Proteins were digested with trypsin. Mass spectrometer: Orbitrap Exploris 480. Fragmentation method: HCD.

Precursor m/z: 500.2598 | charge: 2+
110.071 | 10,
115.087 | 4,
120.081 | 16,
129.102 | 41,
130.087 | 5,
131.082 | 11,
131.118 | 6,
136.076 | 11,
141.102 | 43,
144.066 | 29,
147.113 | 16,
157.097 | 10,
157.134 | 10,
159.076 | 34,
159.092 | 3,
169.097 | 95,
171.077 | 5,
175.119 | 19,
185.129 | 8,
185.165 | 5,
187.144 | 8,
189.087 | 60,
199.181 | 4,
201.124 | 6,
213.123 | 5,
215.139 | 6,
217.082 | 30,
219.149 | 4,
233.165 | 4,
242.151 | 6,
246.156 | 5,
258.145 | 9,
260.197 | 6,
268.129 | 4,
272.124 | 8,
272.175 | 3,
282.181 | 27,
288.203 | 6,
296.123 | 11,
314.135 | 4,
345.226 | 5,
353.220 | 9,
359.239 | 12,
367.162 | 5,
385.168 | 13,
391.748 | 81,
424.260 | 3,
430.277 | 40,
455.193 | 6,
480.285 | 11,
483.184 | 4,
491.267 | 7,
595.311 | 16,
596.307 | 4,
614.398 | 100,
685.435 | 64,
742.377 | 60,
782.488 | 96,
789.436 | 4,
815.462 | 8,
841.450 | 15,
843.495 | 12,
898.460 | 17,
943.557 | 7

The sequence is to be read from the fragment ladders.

Since the precursor at m/z 500.2598 has charge 2+, its neutral mass is 998.505 Da.

Take water plus a proton (19.018) as the start and read the y series from the C-terminus:
y1 147.113: +128.095 = K
y2 260.197: +113.084 = L/I
y4 480.285: +220.088 = a gap (could be G + Y, in either order)
y5 595.311: +115.026 = D
y6 742.377: +147.066 = F
y7 841.450: +99.073 = V
y8 898.460: +57.010 = G
From: last y ion; to: whole peptide (MH+); difference: 101.05 = T

We read the b series from the N-terminus, starting from a proton (1.007):
b2 159.076: +158.069 = a gap (could be A + S, or G + T, in either order)
b3 258.145: +99.069 = V

Sequence with mass gaps: TGVFD[220.088 Da]LK. Read L as L or I.

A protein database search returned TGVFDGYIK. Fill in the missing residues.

GY accounts for the 220.088 gap (calc. 220.085).
Whole peptide: calculated 998.507 Da, measured 998.505.

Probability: 99%
Peaks accounted for: F immonium = 120.081, y1-18 = 129.102, y1-17 = 130.087, a2 = 131.082, Y immonium = 136.076, y1 = 147.113, b2 = 159.076, b3 = 258.145, y2 = 260.197, y4 = 480.285, y5 = 595.311, y6 = 742.377, y7 = 841.450, y8 = 898.460
Looks chimeric with: DTPAIAAALR (2+, m/z 499.78): y1 = 175.119, b2 = 217.082, y2 = 288.203, b3 = 314.135, y3 = 359.239, y4 = 430.277, y6 = 614.398, y7 = 685.435, y8 = 782.488